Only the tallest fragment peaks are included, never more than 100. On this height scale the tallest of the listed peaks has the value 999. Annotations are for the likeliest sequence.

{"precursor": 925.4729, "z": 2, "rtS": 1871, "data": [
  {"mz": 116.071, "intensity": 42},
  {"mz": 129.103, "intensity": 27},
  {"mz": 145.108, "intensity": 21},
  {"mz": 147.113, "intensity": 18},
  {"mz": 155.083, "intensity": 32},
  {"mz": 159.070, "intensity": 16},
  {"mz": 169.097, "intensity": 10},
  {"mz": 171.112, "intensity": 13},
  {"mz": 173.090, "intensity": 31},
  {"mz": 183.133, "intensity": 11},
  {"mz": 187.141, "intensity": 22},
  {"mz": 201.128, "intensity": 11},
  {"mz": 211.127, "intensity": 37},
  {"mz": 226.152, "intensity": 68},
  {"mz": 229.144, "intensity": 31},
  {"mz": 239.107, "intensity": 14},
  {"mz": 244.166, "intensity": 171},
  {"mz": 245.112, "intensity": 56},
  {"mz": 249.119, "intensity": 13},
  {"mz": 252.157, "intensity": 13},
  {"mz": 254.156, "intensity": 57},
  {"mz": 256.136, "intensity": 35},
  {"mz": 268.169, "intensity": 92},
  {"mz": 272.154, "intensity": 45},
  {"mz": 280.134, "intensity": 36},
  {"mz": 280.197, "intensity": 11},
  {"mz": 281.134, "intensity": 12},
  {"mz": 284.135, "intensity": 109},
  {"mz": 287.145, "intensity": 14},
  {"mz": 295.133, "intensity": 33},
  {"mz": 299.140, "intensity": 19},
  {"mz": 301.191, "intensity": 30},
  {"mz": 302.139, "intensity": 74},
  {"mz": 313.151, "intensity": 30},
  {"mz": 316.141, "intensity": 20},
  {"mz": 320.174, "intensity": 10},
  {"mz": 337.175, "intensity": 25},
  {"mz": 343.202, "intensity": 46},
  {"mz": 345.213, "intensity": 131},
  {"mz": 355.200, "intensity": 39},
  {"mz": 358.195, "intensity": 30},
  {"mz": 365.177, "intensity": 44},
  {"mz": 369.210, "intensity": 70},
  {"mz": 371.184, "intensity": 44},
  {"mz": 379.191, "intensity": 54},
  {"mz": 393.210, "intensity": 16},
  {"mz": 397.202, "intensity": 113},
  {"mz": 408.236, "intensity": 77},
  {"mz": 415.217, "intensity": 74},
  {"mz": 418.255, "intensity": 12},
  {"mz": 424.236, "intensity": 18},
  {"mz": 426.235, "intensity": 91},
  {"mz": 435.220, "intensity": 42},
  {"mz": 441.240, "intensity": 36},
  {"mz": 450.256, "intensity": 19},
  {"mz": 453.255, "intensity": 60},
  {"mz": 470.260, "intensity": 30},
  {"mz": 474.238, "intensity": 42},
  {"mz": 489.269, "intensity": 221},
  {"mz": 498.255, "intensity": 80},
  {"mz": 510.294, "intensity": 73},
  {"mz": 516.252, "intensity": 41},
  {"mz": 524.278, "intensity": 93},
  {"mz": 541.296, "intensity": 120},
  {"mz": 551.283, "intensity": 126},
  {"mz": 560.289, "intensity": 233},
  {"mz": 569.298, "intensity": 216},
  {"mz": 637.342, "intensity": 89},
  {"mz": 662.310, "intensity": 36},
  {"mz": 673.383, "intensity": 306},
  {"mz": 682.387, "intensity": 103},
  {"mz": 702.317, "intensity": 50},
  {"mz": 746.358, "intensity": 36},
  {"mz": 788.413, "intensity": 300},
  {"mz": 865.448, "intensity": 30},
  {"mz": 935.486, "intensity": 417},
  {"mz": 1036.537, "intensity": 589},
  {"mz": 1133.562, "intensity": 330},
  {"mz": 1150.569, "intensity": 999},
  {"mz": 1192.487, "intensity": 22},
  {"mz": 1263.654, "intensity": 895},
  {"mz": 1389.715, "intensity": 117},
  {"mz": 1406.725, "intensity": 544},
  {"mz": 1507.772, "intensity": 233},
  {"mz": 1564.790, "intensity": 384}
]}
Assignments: 1150.569 y11; 1263.654 y12; 1036.537 y10; 1406.725 y13; 935.486 y9; 1564.790 y15; 1133.562 y11-NH3; 673.383 y7; 788.413 y8; 1507.772 y14; 489.269 y5; 569.298 b6-H2O; 244.166 y2; 345.213 y3; 1389.715 y13-NH3; 682.387 b7-H2O; 268.169 b3-H2O; 426.235 b5-H2O; 415.217 y4-NH3; 245.112 internal-TE(me); 343.202 b4; 155.083 b2-H2O; 173.090 b2; 358.195 internal-TE(me)L; 129.103 y1-H2O; 147.113 y1; 171.112 internal-LG
Ranked matches:
  ATLGTE(me)LNTFDLAGSTPK (prob. 0.90)
Elemental formula: C81H132N20O29
Theoretical neutral mass: 1848.9469 Da
Matched intensity: 71%
Bonds covered: 14 of 17
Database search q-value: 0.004
Neutral mass: 1848.931 Da
Order not fixed by the main ion series: A1-T2, L12-A13, G14-S15

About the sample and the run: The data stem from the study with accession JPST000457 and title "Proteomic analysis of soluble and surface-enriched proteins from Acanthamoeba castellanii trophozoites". Recorded for this sample: organism: Acanthamoeba castellanii; material: trophozoite cells; method: SDS-PAGE gel bands, nanoESI LC-MS/MS. The protease here was trypsin.